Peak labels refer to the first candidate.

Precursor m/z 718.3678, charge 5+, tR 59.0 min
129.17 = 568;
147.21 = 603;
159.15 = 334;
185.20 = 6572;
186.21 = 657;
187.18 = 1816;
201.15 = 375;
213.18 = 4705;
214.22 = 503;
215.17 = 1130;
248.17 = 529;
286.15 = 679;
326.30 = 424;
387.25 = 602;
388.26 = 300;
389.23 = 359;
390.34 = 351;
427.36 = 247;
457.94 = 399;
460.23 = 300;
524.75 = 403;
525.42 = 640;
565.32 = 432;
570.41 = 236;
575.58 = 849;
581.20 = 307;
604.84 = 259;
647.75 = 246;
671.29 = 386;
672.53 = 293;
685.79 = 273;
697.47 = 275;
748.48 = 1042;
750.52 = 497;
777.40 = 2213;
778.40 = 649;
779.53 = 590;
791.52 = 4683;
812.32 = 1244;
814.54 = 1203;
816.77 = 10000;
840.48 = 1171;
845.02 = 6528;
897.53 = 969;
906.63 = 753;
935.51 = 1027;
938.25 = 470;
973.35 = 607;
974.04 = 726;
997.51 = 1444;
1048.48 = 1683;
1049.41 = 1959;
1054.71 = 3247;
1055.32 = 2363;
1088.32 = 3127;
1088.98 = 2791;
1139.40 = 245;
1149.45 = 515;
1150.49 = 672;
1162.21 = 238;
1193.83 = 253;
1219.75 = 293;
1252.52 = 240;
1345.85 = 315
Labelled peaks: 129.17 (y1-H2O), 147.21 (y1), 185.20 (a2), 213.18 (b2), 248.17 (y2), 326.30 (b3), 389.23 (y7++), 427.36 (b4), 457.94 (y8++), 565.32 (y5), 750.52 (y13++), 777.40 (y7), 778.40 (y7 isotope), 814.54 (y14++), 906.63 (y16++), 935.51 (y25+++), 1054.71 (y29+++), 1088.32 (y30+++), 1150.49 (b11), 1162.21 (y21++), 1219.75 (y22++), 1345.85 (y24++)
What it could be:
#1 IVITGDADIDHDQALAQAIKEAKEQHPDMSVTK, firm, 99%
Monoisotopic mass: 3586.7937 Da
Mass error: +2.5 ppm
Intensity explained: 36%
Bond coverage: 15 of 32
Protein: Band 4.1-like protein 3 (Epb41l3, Q9WV92)
Protein positions: 881-913
Precursor neutral mass: 3586.803 Da

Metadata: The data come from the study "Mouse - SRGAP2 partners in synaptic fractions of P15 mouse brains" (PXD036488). Sample: Mus musculus. The sample: strain: Swiss; material: brain synaptic membrane fraction; time: postnatal day 15; extract: co-immunoprecipitation, on-bead tryptic digest. The digest was prepared with trypsin. Acquired on Orbitrap Fusion with HCD. Low-resolution MS/MS; allow 0.5 m/z on fragment masses.